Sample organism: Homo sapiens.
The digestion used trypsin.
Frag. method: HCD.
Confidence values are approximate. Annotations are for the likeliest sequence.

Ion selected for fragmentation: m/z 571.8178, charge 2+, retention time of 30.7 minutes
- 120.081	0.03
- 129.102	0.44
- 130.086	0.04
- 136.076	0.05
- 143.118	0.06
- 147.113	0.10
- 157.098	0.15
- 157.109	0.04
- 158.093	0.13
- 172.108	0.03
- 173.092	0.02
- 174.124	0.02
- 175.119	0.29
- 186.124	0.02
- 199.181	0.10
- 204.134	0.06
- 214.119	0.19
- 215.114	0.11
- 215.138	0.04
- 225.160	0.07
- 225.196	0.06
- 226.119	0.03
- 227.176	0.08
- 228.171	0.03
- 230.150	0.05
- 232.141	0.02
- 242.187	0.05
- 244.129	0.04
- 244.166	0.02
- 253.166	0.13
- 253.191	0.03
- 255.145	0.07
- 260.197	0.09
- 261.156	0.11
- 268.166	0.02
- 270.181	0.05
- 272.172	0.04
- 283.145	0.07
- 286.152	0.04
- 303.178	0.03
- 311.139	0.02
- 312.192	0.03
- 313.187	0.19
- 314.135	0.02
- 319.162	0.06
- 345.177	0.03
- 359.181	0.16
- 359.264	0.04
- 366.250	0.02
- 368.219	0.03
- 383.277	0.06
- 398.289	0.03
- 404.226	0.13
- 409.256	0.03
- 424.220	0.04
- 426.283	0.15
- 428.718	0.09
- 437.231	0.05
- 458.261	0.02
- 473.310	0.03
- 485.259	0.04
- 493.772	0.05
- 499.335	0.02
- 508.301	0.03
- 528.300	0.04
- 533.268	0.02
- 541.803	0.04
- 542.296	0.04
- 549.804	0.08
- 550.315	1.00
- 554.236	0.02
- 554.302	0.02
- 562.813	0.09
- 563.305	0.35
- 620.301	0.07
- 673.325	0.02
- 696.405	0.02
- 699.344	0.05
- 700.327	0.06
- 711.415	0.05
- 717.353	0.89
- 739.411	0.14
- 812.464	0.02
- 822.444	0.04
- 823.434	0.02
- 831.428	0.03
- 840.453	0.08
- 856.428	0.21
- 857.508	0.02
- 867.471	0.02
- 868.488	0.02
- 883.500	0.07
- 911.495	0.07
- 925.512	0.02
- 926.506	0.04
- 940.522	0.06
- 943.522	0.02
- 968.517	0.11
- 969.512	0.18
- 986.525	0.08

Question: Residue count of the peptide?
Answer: The peptide is 10 residues long.

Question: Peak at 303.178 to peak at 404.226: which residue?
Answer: The residue mass of threonine (T) is 101.048, which matches the gap of 101.048.

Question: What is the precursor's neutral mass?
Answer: Mass (neutral) 1141.621 Da, computed as (m/z − 1.00728) × 2.

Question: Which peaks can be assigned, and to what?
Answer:
* 129.10 = a1
* 157.10 = b1
* 157.11 = y1-H2O
* 158.09 = y1-NH3
* 173.09 = internal TA
* 175.12 = y1
* 215.11 = y2-NH3
* 232.14 = y2
* 242.19 = a2
* 270.18 = b2
* 286.15 = y3-NH3
* 303.18 = y3
* 314.14 = internal PSE
* 359.18 = y7^2
* 398.29 = a3
* 404.23 = y4
* 409.26 = b3-NH3
* 426.28 = b3
* 428.72 = y8-NH3^2
* 437.23 = y8^2
* 485.26 = y9-NH3^2
* 493.77 = y9^2
* 533.27 = y5
* 562.81 = precursor-H2O^2
* 563.31 = precursor-NH3^2
* 620.30 = y6
* 699.34 = y7-H2O
* 700.33 = y7-NH3
* 711.42 = a6
* 717.35 = y7
* 739.41 = b6
* 812.46 = a7
* 822.44 = b7-H2O
* 823.43 = b7-NH3
* 840.45 = b7
* 856.43 = y8-NH3
* 883.50 = a8
* 911.50 = b8
* 940.52 = a9
* 968.52 = b9
* 969.51 = y9-NH3

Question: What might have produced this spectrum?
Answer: [+43.0058]-IIRPSETAGR - very strong, 99%

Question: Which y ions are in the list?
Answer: y1, y2, y3, y4, y5, y6, y7, y8 and y9.

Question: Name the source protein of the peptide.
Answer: DNA-directed RNA polymerases I, II, and III subunit RPABC1 (POLR2E, P19388), residues 193 to 202.

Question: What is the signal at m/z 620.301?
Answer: Peak at m/z 620.301, assigned y6: the last 6 residues (SETAGR), charge 1+.

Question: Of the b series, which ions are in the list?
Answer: b1, b2, b3, b6, b7, b8 and b9.